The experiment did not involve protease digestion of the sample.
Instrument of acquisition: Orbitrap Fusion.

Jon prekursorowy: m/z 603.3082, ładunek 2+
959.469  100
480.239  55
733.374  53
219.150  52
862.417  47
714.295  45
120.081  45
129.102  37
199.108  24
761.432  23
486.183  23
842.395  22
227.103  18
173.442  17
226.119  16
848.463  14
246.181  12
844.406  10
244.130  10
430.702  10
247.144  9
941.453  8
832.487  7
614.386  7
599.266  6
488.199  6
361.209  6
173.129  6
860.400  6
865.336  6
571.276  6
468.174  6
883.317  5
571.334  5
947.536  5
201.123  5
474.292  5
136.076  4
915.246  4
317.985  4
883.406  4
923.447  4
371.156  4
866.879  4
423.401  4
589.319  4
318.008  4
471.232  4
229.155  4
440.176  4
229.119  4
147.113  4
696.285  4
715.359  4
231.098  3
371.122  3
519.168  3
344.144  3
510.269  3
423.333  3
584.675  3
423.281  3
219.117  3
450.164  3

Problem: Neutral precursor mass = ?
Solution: Mass (neutral) 1204.602 Da, computed as (m/z − 1.00728) × 2.

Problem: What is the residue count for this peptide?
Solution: It contains 11 residues.

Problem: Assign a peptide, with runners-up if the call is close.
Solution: {"FVPEGSDLDKV": "99%"}

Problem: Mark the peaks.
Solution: 120.081 [imm(F)], 199.108 [int. PE-CO], 201.123 [int. DL-CO], 219.150 [a2], 227.103 [int. PE], 229.119 [int. DL], 229.155 [y2-NH3], 244.130 [int. DK], 246.181 [y2], 247.144 [b2], 344.144 [int. DLD], 361.209 [y3], 371.156 [int. PEGS], 471.232 [y9-H2O^2], 474.292 [y4], 480.239 [y9^2], 486.183 [int. PEGSD], 589.319 [y5], 599.266 [int. PEGSDL], 715.359 [y7-H2O], 733.374 [y7], 844.406 [y8-H2O], 862.417 [y8], 941.453 [y9-H2O], 959.469 [y9]

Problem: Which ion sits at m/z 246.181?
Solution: Ion: y2. m/z: 246.181. Corresponds to the last 2 residues (KV), charge 1+.

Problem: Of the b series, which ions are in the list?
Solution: b2.